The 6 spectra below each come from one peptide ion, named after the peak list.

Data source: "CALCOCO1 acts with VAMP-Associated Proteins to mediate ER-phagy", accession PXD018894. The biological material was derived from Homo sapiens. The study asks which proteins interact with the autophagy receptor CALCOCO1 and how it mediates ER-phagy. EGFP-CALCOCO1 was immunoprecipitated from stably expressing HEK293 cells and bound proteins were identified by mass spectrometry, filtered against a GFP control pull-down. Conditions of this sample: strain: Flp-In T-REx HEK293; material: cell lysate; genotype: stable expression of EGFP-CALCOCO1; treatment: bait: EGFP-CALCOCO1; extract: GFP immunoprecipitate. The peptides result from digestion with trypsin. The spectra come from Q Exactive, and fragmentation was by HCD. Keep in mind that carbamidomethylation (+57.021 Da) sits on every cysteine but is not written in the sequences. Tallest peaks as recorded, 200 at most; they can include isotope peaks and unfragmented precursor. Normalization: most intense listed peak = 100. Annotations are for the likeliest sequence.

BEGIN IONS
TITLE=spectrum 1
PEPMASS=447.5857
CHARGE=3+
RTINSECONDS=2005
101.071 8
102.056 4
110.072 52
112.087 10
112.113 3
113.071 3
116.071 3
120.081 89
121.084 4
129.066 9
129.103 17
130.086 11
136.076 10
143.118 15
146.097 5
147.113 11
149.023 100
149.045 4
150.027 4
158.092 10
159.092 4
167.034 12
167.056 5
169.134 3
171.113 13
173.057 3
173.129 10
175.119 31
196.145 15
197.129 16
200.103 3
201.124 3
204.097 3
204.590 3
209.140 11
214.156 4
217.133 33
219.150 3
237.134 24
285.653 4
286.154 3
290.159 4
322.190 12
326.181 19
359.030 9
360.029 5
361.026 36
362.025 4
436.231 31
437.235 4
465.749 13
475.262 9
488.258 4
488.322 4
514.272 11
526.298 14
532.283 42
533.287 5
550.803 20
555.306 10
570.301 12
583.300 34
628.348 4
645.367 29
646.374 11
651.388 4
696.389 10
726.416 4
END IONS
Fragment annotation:
175.119,y1
475.262,y4
532.283,y5
645.367,y6
237.134,b2
436.231,b4
583.300,b5
696.389,b6
158.092,y1-NH3
514.272,y5-H2O
290.159,b3-H2O
209.140,a2
555.306,a5
143.118,internal-VA-CO
171.113,internal-VA
200.103,internal-AQ
101.071,immonium Q
110.072,immonium H
112.087,immonium R-NH3
120.081,immonium F
121.084,immonium F iso1
437.235,b4 iso1
533.287,y5 iso1
646.374,y6 iso1
Likeliest peptide: HVAQFLIGTAQR, probability 99%
Error: -0.6 ppm
Bonds covered: 7 of 11
Taxon: Homo sapiens

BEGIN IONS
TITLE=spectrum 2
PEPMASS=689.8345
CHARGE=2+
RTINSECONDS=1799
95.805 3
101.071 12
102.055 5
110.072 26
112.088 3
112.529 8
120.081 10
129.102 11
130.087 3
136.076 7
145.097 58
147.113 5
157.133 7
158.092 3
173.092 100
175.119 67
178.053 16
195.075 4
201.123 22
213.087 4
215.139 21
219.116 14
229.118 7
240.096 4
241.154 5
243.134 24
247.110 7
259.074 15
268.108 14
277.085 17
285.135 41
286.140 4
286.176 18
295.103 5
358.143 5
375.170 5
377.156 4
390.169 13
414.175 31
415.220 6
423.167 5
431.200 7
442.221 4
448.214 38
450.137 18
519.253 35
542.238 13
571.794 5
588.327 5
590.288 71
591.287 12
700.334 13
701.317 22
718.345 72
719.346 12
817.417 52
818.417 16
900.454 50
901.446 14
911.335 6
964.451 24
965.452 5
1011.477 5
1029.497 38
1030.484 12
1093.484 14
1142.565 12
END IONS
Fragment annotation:
175.119,y1
448.214,y4
519.253,y5
590.288,y6
718.345,y7
817.417,y8
964.451,y9
173.092,b2
286.176,b3
415.220,b4
158.092,y1-NH3
700.334,y7-H2O
701.317,y7-NH3
900.454,y9-CH4SO
1029.497,y10-CH4SO
145.097,a2
215.139,internal-LE-CO
219.116,internal-M[Oxidation]V-CO
243.134,internal-LE
247.110,internal-M[Oxidation]V
259.074,internal-EM[Oxidation]-H2O
277.085,internal-EM[Oxidation]
375.170,internal-M[Oxidation]VQ
390.169,internal-LEM[Oxidation]
101.071,immonium Q
102.055,immonium E
112.088,immonium R-NH3
591.287,y6 iso1
719.346,y7 iso1
818.417,y8 iso1
965.452,y9 iso1
Likeliest peptide: TALEM[Oxidation]VQAAGTDR, probability 99%
Error: -1.0 ppm
Bonds covered: 9 of 12
Taxon: Homo sapiens

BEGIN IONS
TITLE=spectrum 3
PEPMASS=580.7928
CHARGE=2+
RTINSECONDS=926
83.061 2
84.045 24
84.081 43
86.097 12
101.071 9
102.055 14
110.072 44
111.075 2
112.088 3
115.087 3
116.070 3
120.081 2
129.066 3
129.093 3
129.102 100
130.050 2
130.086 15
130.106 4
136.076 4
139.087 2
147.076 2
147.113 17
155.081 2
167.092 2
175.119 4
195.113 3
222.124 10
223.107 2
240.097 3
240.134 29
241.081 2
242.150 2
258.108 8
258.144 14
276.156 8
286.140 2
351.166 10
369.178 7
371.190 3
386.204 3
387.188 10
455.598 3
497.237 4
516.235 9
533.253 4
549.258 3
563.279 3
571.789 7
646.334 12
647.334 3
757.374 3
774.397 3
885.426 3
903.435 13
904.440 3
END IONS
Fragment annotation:
147.113,y1
276.156,y2
533.253,y4
646.334,y5
774.397,y6
903.435,y7
258.144,b2
387.188,b3
885.426,b7
129.102,y1-H2O
130.086,y1-NH3
516.235,y4-NH3
757.374,y6-NH3
240.134,b2-H2O
369.178,b3-H2O
497.237,b4-H2O
102.055,a1
571.789,precursor-H2O 2+
371.190,internal-EQL
386.204,internal-KEQ
84.045,immonium E-H2O
84.081,immonium K-NH3
86.097,immonium L/I
101.071,immonium Q
130.106,y1-H2O iso1
647.334,y5 iso1
904.440,y7 iso1
Likeliest peptide: EKEQLQEEK, probability 99%
Error: -0.9 ppm
Bonds covered: 6 of 8
Taxon: Homo sapiens

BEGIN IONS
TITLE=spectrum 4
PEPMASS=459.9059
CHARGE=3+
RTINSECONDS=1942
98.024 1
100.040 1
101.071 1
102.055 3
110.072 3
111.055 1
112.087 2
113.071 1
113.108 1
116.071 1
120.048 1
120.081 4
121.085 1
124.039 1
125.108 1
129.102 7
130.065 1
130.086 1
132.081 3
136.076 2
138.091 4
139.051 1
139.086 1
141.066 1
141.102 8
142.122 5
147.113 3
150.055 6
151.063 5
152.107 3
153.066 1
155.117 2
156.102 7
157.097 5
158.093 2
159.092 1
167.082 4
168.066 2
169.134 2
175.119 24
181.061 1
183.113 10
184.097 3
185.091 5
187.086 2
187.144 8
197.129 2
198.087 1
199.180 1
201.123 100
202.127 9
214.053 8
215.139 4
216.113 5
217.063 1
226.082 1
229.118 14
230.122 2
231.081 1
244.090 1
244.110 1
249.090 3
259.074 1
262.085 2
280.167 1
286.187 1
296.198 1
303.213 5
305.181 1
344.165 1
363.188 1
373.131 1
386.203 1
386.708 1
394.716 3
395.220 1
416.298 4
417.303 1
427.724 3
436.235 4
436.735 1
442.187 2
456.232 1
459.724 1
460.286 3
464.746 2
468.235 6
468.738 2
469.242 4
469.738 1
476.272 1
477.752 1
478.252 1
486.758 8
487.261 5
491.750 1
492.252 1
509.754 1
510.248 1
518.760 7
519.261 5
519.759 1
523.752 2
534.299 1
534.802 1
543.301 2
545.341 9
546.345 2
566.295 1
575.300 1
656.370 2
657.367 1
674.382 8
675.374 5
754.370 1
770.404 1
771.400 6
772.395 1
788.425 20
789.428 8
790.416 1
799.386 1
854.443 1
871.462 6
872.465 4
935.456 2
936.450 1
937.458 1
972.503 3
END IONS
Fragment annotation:
175.119,y1
303.213,y2
416.298,y3
545.341,y4
674.382,y5
788.425,y6
394.716,y6 2+
935.456,y7
468.235,y7 2+
518.760,y8 2+
575.300,y9 2+
229.118,b2
158.093,y1-NH3
286.187,y2-NH3
656.370,y5-H2O
771.400,y6-NH3
386.203,y6-NH3 2+
871.462,y7-CH4SO
436.235,y7-CH4SO 2+
486.758,y8-CH4SO 2+
509.754,y8-H2O 2+
510.248,y8-NH3 2+
543.301,y9-CH4SO 2+
566.295,y9-H2O 2+
201.123,a2
187.144,internal-LT-CO
197.129,internal-LT-H2O
215.139,internal-LT
231.081,internal-TM[Oxidation]-H2O
249.090,internal-TM[Oxidation]
262.085,internal-M[Oxidation]N
102.055,immonium E
112.087,immonium R-NH3
202.127,a2 iso1
230.122,b2 iso1
395.220,y6 2+ iso1
417.303,y3 iso1
436.735,y7-CH4SO 2+ iso1
468.738,y7 2+ iso1
487.261,y8-CH4SO 2+ iso1
519.261,y8 2+ iso1
519.759,y8 2+ iso2
546.345,y4 iso1
657.367,y5-H2O iso1
789.428,y6 iso1
872.465,y7-CH4SO iso1
Likeliest peptide: DLLTM[Oxidation]NEELKR, probability 99%
Error: -0.8 ppm
Bonds covered: 9 of 10
Taxon: Homo sapiens

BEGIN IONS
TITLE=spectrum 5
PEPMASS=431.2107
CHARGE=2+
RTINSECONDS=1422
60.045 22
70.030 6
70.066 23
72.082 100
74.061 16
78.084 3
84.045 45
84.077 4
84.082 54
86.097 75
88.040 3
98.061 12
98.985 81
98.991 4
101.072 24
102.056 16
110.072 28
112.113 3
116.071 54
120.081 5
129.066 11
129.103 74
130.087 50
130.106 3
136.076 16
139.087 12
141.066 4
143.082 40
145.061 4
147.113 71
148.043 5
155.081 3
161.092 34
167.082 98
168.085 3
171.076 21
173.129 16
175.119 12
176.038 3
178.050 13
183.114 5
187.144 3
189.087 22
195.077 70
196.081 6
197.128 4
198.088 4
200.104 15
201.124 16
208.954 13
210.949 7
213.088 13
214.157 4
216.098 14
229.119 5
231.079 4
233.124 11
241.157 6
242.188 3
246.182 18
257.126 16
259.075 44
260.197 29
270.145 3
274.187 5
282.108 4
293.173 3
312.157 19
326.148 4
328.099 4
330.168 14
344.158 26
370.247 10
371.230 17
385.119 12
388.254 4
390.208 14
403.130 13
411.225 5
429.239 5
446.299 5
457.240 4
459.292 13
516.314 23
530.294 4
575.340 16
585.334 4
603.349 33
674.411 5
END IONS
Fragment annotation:
147.113,y1
260.197,y2
388.254,y3
459.292,y4
516.314,y5
603.349,y6
259.075,b2
403.130,b4
129.103,y1-H2O
130.087,y1-NH3
242.188,y2-H2O
370.247,y3-H2O
371.230,y3-NH3
585.334,y6-H2O
293.173,y6-H2O 2+
195.077,b2-CH4SO
282.108,b3-CH4SO
328.099,b3-H2O
385.119,b4-H2O
84.045,a1
231.079,a2
198.088,internal-SGA-H2O
216.098,internal-SGA
257.126,internal-GAQ
344.158,internal-SGAQ
60.045,immonium S
84.082,immonium K-NH3
86.097,immonium L/I
101.072,immonium Q
130.106,y1-H2O iso1
196.081,b2-CH4SO iso1
Likeliest peptide: [Gln->pyro-Glu]-QM[Oxidation]SGAQIK, probability 99%
Error: +0.7 ppm
Bonds covered: 6 of 7

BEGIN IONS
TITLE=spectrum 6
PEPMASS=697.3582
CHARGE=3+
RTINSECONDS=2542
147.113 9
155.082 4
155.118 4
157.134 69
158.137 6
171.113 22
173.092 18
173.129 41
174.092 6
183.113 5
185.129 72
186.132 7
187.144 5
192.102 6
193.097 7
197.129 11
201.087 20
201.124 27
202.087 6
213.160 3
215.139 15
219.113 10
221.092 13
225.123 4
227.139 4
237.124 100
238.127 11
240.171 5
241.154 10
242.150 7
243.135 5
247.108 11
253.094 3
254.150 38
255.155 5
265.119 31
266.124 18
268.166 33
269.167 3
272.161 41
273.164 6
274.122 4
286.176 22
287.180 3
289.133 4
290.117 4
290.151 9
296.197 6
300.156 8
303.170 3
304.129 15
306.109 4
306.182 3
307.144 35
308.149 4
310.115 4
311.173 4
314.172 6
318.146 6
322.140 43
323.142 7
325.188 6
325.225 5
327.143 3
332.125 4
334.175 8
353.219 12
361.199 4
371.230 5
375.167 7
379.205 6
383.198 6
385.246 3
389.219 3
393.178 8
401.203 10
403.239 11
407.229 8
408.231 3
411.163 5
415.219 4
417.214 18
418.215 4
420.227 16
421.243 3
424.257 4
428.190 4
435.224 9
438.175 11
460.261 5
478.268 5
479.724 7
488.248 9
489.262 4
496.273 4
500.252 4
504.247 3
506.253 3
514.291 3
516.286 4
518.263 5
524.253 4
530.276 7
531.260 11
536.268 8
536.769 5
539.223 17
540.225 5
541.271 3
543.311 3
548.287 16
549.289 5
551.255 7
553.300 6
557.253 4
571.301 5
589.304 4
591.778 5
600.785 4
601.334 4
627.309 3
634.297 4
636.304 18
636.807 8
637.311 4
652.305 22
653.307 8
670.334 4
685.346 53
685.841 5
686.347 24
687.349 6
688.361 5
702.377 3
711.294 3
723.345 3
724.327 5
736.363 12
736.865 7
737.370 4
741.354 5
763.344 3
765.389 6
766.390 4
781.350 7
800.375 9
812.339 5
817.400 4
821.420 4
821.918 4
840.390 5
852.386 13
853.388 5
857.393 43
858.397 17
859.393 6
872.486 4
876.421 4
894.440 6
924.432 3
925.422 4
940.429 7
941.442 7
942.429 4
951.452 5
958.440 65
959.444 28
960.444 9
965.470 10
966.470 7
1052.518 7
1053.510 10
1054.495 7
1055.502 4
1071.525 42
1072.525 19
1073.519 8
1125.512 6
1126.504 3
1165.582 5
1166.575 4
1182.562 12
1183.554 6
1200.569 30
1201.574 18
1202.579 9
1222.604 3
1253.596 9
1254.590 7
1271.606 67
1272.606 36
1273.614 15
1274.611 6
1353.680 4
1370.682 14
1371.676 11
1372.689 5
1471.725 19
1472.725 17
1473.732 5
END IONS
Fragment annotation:
147.113,y1
307.144,y2
420.227,y3
548.287,y4
685.346,y5
800.375,y6
857.393,y7
958.440,y8
479.724,y8 2+
1071.525,y9
536.268,y9 2+
1200.569,y10
600.785,y10 2+
1271.606,y11
636.304,y11 2+
1370.682,y12
1471.725,y13
736.363,y13 2+
821.420,y15 2+
185.129,b2
286.176,b3
289.133,y2-H2O
290.117,y2-NH3
530.276,y4-H2O
531.260,y4-NH3
940.429,y8-H2O
1053.510,y9-H2O
1054.495,y9-NH3
1182.562,y10-H2O
591.778,y10-H2O 2+
1253.596,y11-H2O
894.440,y16-NH3 2+
268.166,b3-H2O
488.248,b5-H2O
601.334,b6-H2O
702.377,b7-H2O
872.486,b9-H2O
157.134,a2
155.082,internal-AT-H2O
171.113,internal-GI
173.092,internal-AT
173.129,internal-TV-CO
183.113,internal-TV-H2O
187.144,internal-IT-CO
193.097,internal-YG-CO
197.129,internal-IT-H2O
201.087,internal-AE
201.124,internal-TV
215.139,internal-IT
221.092,internal-YG
225.123,internal-EL-H2O
237.124,internal-TY-CO
242.150,internal-QL
243.135,internal-EL
247.108,internal-TY-H2O
253.094,internal-DH
254.150,internal-GIT-H2O
265.119,internal-TY
266.124,internal-HQ
272.161,internal-GIT
274.122,internal-LC
300.156,internal-VAE
304.129,internal-TYG-H2O
310.115,internal-GDH
314.172,internal-AEL
322.140,internal-TYG
334.175,internal-YGI
371.230,internal-GITV
385.246,internal-ITVA
393.178,internal-ATYG
401.203,internal-TVAE
411.163,internal-TGDH
415.219,internal-AELT
435.224,internal-TYGI
438.175,internal-GDHQ
158.137,a2 iso1
186.132,b2 iso1
238.127,internal-TY-CO iso1
255.155,internal-GIT-H2O iso1
269.167,b3-H2O iso1
273.164,internal-GIT iso1
287.180,b3 iso1
308.149,y2 iso1
323.142,internal-TYG iso1
536.769,y9 2+ iso1
549.289,y4 iso1
636.807,y11 2+ iso1
637.311,y11 2+ iso2
686.347,y5 iso1
687.349,y5 iso2
736.865,y13 2+ iso1
737.370,y13 2+ iso2
821.918,y15 2+ iso1
858.397,y7 iso1
859.393,y7 iso2
959.444,y8 iso1
960.444,y8 iso2
1055.502,y9-NH3 iso1
1072.525,y9 iso1
1073.519,y9 iso2
1201.574,y10 iso1
1202.579,y10 iso2
1254.590,y11-H2O iso1
1272.606,y11 iso1
1273.614,y11 iso2
1274.611,y11 iso3
1371.676,y12 iso1
1372.689,y12 iso2
1472.725,y13 iso1
1473.732,y13 iso2
Likeliest peptide: LATYGITVAELTGDHQLCK, probability 99%
Error: +0.7 ppm
Bonds covered: 16 of 18
Taxon: Homo sapiens